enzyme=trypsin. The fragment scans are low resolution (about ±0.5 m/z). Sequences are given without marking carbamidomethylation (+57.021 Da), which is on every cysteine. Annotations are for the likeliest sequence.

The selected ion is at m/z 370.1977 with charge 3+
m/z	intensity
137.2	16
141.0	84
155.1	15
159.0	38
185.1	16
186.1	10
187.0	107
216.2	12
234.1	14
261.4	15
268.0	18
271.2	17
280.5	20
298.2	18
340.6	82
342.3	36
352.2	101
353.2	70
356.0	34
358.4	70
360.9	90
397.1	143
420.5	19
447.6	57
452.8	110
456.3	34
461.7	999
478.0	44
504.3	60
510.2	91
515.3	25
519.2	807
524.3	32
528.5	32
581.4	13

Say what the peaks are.
397.1 (y6^2+) | 461.7 (y7^2+ +E) | 519.2 (y8^2+ +D) | 187.0 (b2 +AD) | 356.0 (b6^2+) | 478.0 (b8^2+ +ML) | 452.8 (y7-H2O^2+) | 510.2 (y8-H2O^2+) | 159.0 (a2) | 340.6 (y5^2+ or y8-H2O^3+)

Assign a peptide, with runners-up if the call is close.
ADEIR[+10.0083]DMLK[+8.0142] (prob. 99%)

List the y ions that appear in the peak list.
y6, y7 and y8.

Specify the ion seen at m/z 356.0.
m/z 356.0 is identified as b6^2+, representing the first 6 residues (ADEIRD), charge 2+.